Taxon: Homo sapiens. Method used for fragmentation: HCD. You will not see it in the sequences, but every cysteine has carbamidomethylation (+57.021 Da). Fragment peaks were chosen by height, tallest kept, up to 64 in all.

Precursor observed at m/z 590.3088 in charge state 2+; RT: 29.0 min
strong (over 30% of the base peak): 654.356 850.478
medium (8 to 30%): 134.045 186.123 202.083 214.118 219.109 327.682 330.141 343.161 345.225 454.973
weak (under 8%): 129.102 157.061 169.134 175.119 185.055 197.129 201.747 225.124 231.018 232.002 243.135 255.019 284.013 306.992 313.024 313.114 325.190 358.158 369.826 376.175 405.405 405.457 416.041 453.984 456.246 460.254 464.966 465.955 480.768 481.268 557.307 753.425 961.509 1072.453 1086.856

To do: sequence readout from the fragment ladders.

For the precursor at m/z 590.3088 in charge state 2+, the neutral mass is 1178.603 Da.

With water plus a proton (19.018) as the starting point, the y ladder from the C-terminus reads:
y1 175.119: +156.101 = R
y3 345.225: +170.106 = a gap that may be A + V, or G + L/I (this step gives no order)
y4 460.254: +115.029 = D
y5 557.307: +97.053 = P
y6 654.356: +97.049 = P
y7 753.425: +99.069 = V
y8 850.478: +97.053 = P
MH+ - last y ion: 329.13 = an open gap

Here is the b series, read from the N-terminus and starting from a proton (1.007):
b2 202.083: +201.076 = a gap that may be N + S (this step gives no order)
b3 330.141: +128.058 = Q

Result: (201.076 Da)QPVPPD(170.106 Da)R, incomplete where a mass is shown.

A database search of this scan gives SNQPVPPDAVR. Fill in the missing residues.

SN accounts for the 201.076 gap (calc. 201.075).
AV accounts for the 170.106 gap (calc. 170.106).
The peptide's calculated mass is 1178.604 Da.

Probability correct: 0.99
Ions assigned: {"850.478": "y8", "654.356": "y6", "327.682": "y6^2+", "330.141": "b3", "202.083": "b2", "345.225": "y3", "481.268": "y9-H2O^2+ M+1", "313.114": "b3-NH3", "480.768": "y9-H2O^2+", "753.425": "y7", "175.119": "y1", "185.055": "b2-NH3", "197.129": "internal PV", "557.307": "y5", "961.509": "y9-NH3", "169.134": "internal PV-CO", "460.254": "y4"}